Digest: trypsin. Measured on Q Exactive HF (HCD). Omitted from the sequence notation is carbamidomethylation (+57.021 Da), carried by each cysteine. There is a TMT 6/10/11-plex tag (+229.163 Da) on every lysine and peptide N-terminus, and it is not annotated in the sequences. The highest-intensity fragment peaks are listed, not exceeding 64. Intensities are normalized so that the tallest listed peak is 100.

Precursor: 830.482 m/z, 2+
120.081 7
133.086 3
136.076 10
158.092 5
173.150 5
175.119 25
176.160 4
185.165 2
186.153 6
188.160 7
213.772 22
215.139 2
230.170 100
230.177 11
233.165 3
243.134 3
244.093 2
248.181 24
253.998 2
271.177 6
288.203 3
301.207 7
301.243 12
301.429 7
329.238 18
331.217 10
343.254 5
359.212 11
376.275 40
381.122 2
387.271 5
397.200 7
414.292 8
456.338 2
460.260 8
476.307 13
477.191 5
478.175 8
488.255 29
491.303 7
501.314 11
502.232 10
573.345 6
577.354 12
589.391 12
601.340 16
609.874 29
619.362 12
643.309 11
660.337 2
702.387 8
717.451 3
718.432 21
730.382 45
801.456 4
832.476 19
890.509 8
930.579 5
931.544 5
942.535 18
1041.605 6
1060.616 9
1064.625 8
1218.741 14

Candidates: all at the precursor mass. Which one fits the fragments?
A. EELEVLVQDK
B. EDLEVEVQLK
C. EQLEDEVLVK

It's A: EELEVLVQDK.

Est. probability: 99%
Matched peaks: y1 376.275 | y2 491.303 | y3 619.362 | y4 718.432 | y6 930.579 | b1 359.212 | b2 488.255 | b3 601.340 | b4 730.382 | b6 942.535 | b7 1041.605 | a1 331.217 | a2 460.260 | a3 573.345 | a4 702.387 | tag ion 230.170